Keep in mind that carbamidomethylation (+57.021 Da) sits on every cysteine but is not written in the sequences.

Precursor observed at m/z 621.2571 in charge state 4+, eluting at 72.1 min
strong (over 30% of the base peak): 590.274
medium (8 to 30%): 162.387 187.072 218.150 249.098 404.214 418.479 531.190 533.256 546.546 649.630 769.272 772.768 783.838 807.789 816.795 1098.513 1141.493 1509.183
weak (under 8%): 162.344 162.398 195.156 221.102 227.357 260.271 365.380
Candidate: EHDDGTNFDYDHDAFLGEGEAK
ID confidence: fairly high
Chemical formula: C106H144N28O42 | Theoretical neutral mass: 2480.9993 Da | Precursor mass error: +0.0 ppm | Matched intensity: 60% | Cleavages seen: 7 of 21 | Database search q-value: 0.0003 | Source protein: Calumenin-A (LOC113047998, A0A6P6K232) | Observed mass: 2480.999 Da
Peak identities:
internal-DA 187.072
y2 218.150
b2-H2O 249.098
y4 404.214
y5 533.256
y6 590.274
b7 769.272
b13-NH3 2+ 772.768
y14 2+ 783.838
b14-H2O 2+ 807.789
b14 2+ 816.795

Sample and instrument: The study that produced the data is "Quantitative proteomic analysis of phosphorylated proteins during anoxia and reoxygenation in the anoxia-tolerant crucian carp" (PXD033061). The sample was obtained from Carassius carassius. Experimental condition: material: brain; extract: phosphopeptides (TiO2 enrichment). The enzyme used for digestion was trypsin. Analysis was carried out on Q Exactive.